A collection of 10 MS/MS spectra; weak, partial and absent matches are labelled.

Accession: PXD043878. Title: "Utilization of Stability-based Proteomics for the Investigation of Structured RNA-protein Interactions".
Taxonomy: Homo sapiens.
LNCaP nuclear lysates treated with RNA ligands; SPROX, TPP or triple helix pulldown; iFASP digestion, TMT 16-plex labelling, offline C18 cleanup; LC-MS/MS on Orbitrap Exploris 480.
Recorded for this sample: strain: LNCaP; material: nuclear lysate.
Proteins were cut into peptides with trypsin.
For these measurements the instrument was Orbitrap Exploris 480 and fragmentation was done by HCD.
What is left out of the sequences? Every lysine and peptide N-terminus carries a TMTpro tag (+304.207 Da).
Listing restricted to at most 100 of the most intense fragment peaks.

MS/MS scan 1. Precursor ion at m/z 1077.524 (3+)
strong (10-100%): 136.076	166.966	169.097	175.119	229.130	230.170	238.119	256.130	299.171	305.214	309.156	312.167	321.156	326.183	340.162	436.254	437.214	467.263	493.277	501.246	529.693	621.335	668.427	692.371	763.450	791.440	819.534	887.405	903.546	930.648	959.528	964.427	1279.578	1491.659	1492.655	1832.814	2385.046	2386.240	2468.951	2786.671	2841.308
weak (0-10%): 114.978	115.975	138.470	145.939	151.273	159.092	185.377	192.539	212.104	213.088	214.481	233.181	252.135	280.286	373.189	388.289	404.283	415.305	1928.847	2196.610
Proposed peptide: unknown

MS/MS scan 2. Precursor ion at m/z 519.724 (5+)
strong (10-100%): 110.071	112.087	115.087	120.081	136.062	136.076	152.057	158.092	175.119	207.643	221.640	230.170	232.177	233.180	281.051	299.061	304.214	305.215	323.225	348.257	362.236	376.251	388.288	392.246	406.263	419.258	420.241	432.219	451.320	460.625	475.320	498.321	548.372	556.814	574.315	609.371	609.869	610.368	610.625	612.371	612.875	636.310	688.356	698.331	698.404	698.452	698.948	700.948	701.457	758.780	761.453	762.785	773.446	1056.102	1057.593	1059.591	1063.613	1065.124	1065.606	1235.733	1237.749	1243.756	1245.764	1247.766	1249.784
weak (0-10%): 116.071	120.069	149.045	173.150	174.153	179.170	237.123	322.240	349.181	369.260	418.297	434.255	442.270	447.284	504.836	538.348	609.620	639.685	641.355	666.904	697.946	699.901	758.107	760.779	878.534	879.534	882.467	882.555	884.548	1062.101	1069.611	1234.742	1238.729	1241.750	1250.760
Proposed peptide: unassigned

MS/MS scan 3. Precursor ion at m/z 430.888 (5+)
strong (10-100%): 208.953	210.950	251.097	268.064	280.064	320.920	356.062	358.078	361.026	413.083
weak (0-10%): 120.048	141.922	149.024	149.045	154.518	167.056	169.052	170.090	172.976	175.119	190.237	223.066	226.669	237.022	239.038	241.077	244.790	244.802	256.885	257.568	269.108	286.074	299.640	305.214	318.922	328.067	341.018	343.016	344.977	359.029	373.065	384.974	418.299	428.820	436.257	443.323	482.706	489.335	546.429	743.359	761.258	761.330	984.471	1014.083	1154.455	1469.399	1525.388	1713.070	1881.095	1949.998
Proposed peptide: unknown

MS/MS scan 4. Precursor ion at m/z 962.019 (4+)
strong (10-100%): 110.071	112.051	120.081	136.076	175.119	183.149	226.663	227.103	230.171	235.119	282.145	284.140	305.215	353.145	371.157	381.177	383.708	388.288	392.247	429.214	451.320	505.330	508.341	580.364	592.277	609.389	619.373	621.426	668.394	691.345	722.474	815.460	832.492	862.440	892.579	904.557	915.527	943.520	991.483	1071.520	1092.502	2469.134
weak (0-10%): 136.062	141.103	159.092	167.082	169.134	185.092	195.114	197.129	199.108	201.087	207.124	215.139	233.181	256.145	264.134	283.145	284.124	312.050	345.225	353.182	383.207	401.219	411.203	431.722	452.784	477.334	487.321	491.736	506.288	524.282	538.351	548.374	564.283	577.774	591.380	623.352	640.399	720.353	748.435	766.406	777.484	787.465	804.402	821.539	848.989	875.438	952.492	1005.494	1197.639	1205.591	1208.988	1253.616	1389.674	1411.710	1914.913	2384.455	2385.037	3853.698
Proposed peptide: none found

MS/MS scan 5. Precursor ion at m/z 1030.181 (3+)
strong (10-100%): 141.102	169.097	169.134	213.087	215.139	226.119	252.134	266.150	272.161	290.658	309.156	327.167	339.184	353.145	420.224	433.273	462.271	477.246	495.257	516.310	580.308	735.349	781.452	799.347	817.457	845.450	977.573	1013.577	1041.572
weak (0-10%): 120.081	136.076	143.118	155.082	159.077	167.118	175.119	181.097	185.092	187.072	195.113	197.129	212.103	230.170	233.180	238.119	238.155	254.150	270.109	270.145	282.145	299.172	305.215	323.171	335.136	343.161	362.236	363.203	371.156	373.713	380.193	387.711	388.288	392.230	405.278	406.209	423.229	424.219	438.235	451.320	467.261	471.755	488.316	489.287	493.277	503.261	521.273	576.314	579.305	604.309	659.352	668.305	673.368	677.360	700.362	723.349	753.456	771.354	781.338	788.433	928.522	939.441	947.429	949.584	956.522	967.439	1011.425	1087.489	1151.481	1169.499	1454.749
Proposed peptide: no peptide assigned

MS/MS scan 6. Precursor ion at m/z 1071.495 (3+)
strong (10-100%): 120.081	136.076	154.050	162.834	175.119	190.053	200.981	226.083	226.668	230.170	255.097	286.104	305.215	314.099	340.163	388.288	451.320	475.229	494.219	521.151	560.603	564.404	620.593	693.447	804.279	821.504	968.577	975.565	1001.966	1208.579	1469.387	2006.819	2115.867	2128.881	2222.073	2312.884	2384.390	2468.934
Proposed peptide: not identified

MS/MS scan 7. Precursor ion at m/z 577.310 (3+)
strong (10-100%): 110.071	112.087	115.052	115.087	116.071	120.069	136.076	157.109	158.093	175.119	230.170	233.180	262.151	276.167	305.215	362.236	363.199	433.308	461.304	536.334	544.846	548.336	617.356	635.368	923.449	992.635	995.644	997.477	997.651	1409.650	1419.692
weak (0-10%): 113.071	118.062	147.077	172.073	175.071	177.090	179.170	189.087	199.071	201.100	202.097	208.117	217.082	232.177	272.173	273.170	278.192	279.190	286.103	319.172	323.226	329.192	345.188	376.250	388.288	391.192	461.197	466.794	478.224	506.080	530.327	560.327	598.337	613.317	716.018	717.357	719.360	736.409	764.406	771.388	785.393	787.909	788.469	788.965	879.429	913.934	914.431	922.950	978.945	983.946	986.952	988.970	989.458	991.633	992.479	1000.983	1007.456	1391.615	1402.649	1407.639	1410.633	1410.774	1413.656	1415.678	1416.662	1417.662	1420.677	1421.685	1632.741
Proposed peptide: unassigned

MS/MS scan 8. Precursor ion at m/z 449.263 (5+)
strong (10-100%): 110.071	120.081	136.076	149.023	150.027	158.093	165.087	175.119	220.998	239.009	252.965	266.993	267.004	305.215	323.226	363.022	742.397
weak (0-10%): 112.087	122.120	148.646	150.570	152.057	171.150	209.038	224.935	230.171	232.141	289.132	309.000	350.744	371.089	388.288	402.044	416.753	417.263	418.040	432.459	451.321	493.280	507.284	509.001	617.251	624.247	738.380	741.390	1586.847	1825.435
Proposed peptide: unassigned

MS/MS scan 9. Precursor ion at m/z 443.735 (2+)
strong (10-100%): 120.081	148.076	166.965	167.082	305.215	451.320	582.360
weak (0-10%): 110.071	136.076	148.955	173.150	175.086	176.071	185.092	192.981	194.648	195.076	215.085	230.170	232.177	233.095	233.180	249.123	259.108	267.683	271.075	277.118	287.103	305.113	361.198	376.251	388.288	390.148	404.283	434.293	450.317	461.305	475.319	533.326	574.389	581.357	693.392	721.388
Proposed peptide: not identified

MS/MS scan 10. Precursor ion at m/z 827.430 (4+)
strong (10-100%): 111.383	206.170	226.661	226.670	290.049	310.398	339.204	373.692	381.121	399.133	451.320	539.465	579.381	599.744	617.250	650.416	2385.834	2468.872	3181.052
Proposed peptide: no confident match